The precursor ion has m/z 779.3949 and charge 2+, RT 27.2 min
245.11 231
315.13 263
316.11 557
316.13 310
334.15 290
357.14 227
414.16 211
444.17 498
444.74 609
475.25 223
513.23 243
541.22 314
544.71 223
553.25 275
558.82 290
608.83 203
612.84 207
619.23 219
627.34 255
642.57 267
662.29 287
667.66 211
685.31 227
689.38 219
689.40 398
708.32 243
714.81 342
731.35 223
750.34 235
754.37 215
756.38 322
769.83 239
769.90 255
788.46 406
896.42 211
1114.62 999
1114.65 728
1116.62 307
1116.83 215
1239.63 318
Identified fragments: 475.25 y5; 689.40 y7; 788.46 y8; 1114.62 y12; 316.11 b3; 444.17 b4; 541.22 b5; 1239.63 b13; 612.84 y13-18^2; 513.23 a5
Call: DAEQPSAAVTIGVGSR - fairly confident, 90%
Mods: none
Error: -2.7 ppm
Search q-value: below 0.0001

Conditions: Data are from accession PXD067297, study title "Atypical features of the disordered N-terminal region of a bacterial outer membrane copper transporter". Sample: Caulobacter vibrioides NA1000. Conditions of this sample: strain: NA1000; medium: PYE. Protease for the digest: trypsin. Data acquired on timsTOF Pro.